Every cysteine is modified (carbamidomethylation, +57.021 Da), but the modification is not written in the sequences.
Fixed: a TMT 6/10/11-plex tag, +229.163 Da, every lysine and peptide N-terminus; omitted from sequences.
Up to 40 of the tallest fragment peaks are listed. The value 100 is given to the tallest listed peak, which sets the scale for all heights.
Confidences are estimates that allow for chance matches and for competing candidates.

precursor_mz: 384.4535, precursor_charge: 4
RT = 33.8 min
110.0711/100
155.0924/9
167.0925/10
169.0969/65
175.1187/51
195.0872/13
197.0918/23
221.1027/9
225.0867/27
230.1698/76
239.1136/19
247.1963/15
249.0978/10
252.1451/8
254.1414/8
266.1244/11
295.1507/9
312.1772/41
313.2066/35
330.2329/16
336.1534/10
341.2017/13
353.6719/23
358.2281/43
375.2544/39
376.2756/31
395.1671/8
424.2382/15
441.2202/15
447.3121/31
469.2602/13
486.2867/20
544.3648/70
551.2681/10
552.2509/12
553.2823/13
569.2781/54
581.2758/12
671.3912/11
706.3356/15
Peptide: QQELTHQEHR - confident
Chemical formula: C61[13C]4H104N21[15N]O21
Error: -0.1 ppm
Share of listed intensity explained: 54%
Backbone bonds with an ion: 7 of 9
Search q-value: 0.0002
Protein match: Vinculin (VCL, P18206)
Fragment matches:
110.0711,imm. H
230.1698,tag ion
569.2781,y4
175.1187,y1
358.2281,b1
312.1772,y2
353.6719,y5++
486.2867,b2
239.1136,int TH
330.2329,a1
441.2202,y3
706.3356,y5
469.2602,b2-NH3
552.2509,y4-NH3
266.1244,int HQ
551.2681,y4-H2O
221.1027,int TH-H2O
295.1507,y2-NH3
395.1671,int HQE

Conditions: Material from Homo sapiens was analysed. Recorded for this sample: strain: KKU-213; material: biliary tract cancer cells; extract: whole proteome. The peptides result from digestion with trypsin. The instrument used was Q Exactive.